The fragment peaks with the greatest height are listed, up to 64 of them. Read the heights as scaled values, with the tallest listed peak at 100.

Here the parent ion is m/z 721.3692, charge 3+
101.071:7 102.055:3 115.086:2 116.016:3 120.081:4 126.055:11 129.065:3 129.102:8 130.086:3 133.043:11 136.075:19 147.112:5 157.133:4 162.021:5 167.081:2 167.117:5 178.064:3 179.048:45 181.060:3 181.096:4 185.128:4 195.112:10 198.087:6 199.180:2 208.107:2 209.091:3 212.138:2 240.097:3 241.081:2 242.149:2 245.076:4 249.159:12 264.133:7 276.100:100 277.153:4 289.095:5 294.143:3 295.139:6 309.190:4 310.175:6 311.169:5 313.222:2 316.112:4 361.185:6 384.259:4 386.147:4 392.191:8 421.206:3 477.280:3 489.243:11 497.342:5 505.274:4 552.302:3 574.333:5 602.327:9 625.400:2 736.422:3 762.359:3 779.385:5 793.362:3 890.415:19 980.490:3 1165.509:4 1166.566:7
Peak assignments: 101.071 [imm Q] | 102.055 [imm E] | 129.102 [y(1)-H2O] | 130.086 [y(1)-NH3] | 136.075 [imm Y] | 147.112 [y(1)] | 310.175 [y(2)] | 313.222 [b(3)] | 384.259 [b(4)] | 421.206 [y(3)-H2O] | 497.342 [b(5)] | 552.302 [y(4)] | 625.400 [b(6)] | 736.422 [y(6)] | 980.490 [y(8)]
Putative IDs:
1) KALALQEQNDADEAIIEYK: 0.90
Molecular formula: C94H152N24O34
Theoretical neutral mass: 2161.0903 Da
Cleavages seen: 9 of 18
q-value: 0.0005
From protein: peptidylprolyl isomerase (Bma-fkb-6, A0A1U7F428)
Species: Brugia malayi
Precursor neutral mass: 2161.086 Da

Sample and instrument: The biological source of the sample is Brugia malayi. Digestion: trypsin. The mass spectrometer used was Q Exactive, with HCD as the fragmentation method.